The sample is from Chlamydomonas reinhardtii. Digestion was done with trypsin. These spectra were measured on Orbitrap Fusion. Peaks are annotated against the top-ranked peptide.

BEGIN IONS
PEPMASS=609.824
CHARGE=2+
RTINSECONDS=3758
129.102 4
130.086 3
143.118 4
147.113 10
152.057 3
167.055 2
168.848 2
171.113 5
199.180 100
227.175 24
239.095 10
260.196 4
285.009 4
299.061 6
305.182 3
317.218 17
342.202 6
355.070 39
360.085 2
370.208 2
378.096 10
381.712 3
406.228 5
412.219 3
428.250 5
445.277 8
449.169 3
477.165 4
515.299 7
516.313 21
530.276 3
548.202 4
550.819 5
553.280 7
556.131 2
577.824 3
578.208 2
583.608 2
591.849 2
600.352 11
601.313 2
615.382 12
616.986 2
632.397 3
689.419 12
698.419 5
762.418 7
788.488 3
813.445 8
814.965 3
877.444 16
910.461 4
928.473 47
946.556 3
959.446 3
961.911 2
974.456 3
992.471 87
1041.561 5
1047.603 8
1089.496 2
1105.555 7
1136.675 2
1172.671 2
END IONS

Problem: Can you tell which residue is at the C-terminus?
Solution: Lysine (K)

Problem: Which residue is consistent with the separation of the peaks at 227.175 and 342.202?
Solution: The spacing comes out at 115.027. That corresponds to aspartate (D), residue mass 115.027.

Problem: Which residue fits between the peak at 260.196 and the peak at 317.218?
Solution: Gap: 57.022 | Match: glycine (G) | Residue mass: 57.021

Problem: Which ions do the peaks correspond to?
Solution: 147.113 y1, 260.196 y2, 317.218 y3, 445.277 y4, 516.313 y5, 615.382 y6, 762.418 y7, 381.712 y7^2+, 877.444 y8, 992.471 y9, 1105.555 y10, 553.280 y10^2+, 227.175 b2, 342.202 b3, 959.446 b9, 129.102 y1-18, 130.086 y1-17, 428.250 y4-17, 698.419 y7-64, 813.445 y8-64, 928.473 y9-64, 974.456 y9-18, 1041.561 y10-64, 199.180 a2, 577.824 p-64^2+, 601.313 p-17^2+, 143.118 internal VA-28, 171.113 internal VA, 370.208 internal AQGL, 378.096 internal DDM(ox), 477.165 internal DDM(ox)V

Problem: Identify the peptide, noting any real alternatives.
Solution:
1. LIDDM(ox)VAQGLK - 0.99

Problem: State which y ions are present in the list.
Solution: y1, y2, y3, y4, y5, y6, y7, y8, y9 and y10.